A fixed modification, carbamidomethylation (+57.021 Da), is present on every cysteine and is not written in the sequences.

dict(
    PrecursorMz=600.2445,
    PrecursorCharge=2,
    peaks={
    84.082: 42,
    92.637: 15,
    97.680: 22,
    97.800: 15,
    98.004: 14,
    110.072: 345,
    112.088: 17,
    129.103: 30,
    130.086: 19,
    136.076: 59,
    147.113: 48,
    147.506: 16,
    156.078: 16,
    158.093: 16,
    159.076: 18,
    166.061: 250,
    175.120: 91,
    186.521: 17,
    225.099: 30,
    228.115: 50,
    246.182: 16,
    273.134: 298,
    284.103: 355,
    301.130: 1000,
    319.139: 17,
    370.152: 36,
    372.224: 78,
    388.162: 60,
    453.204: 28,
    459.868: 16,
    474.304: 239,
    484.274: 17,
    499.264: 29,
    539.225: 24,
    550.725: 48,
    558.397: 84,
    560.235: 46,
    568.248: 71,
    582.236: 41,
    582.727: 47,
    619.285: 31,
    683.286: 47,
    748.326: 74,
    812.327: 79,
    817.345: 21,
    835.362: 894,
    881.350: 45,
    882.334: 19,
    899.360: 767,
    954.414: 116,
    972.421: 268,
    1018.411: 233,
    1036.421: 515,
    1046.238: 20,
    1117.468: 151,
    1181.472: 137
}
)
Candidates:
1) YHSETEM[Oxidation]MR: 55%
2) YHSETEMM[Oxidation]R: 45%
Localization is not certain.
Source protein: Glycine dehydrogenase (decarboxylating) (gcvP, A0A2T4XXP2); Position in protein: 482-490; Organism: Enterobacter cloacae; Measured neutral mass: 1198.474 Da
Explained peaks for the leading candidate: 110.072 imm. H | 112.088 imm. R-NH3 | 136.076 imm. Y | 158.093 y1-NH3 | 175.120 y1 | 225.099 HS internal | 273.134 a2 | 301.130 b2 | 370.152 b3-H2O | 388.162 b3 | 568.248 precursor-CH4SO(2+) | 582.236 y4 | 619.285 y5-CH4SO | 683.286 y5 | 748.326 y6-CH4SO | 812.327 y6 | 835.362 y7-CH4SO | 881.350 y7-H2O | 882.334 y7-NH3 | 899.360 y7 | 972.421 y8-CH4SO | 1018.411 y8-H2O | 1036.421 y8

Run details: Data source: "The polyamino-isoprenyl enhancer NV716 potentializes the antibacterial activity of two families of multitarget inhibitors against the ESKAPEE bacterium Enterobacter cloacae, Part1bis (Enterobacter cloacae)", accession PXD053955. The sample is from Enterobacter cloacae. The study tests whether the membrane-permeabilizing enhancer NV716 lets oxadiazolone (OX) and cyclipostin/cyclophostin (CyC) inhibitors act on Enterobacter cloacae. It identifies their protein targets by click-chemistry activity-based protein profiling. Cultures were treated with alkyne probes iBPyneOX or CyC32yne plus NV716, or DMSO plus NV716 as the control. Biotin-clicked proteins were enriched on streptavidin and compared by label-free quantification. Sample details: strain: ATCC 23355; material: cell lysate; extract: streptavidin enrichment of click-labelled proteins. Cleaved with trypsin. Mass spectrometer used: Q Exactive Plus. Processing: isotope clusters collapsed and converted to charge 1; other peaks left as measured.